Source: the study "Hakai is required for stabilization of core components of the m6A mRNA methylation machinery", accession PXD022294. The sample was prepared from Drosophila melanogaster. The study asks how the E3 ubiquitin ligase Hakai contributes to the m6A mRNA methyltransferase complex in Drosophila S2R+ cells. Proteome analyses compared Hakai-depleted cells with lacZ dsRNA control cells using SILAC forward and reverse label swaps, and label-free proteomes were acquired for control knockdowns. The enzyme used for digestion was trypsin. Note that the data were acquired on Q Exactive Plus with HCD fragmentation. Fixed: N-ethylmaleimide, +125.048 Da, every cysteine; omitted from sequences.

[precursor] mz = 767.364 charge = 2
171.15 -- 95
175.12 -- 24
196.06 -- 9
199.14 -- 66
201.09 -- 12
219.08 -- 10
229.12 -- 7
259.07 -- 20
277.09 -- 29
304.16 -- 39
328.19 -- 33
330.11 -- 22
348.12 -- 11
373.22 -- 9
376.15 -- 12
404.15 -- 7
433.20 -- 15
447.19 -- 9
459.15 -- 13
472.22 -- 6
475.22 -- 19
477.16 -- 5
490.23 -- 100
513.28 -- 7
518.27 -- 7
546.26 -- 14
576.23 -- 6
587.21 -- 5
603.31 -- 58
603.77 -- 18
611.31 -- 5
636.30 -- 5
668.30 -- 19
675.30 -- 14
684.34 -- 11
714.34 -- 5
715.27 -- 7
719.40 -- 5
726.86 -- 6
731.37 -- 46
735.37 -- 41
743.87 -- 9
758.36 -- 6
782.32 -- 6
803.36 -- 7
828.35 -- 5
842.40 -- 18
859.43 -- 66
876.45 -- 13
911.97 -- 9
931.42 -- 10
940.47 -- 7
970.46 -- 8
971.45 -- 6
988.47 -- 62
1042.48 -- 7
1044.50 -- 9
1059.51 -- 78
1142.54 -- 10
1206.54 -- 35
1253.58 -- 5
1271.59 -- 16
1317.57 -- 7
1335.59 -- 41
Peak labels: y1 +R 175.12 | y2 +E 304.16 | y3 +E 433.20 | y4 +G 490.23 | y5 +L 603.31 | y6 +Q 731.37 | y7 +Q 859.43 | y8 +E 988.47 | y9 +A 1059.51 | y10 +M[Oxidation] 1206.54 | y10++ 603.77 | y11 +E 1335.59 | y11++ 668.30 | b2 +VV 199.14 | b3 +E 328.19 | b4 +M[Oxidation] 475.22 | b5 +A 546.26 | b6 +E 675.30 | b7 +Q 803.36 | b8 +Q 931.42 | b9 +L 1044.50 | y4-H2O 472.22 | y6-NH3 714.34 | y7-NH3 842.40 | y8-H2O 970.46 | y8-NH3 971.45 | y9-NH3 1042.48 | y10-CH4SO 1142.54 | y11-CH4SO 1271.59 | y11-H2O 1317.57 | y11-CH4SO++ 636.30 | b6-CH4SO 611.31 | a2 171.15 | a5 518.27 | precursor-CH4SO++ 735.37 | precursor-H2O++ 758.36 | int AE 201.09 | int M[Oxidation]A 219.08 | int VE 229.12 | int EM[Oxidation]-H2O 259.07 | int EM[Oxidation] 277.09 | int EM[Oxidation]A-H2O 330.11 | int EM[Oxidation]A 348.12 | int VEM[Oxidation] 376.15 | int VEM[Oxidation]A 447.19 | int EM[Oxidation]AE 477.16
Potential peptides: {"VVEM[Oxidation]AEQQLGEER": "99%"}
Elemental formula: C62H104N18O25S
Calculated monoisotopic mass: 1532.7141 Da
Bond coverage: 11 of 12
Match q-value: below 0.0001
Taxon: Drosophila melanogaster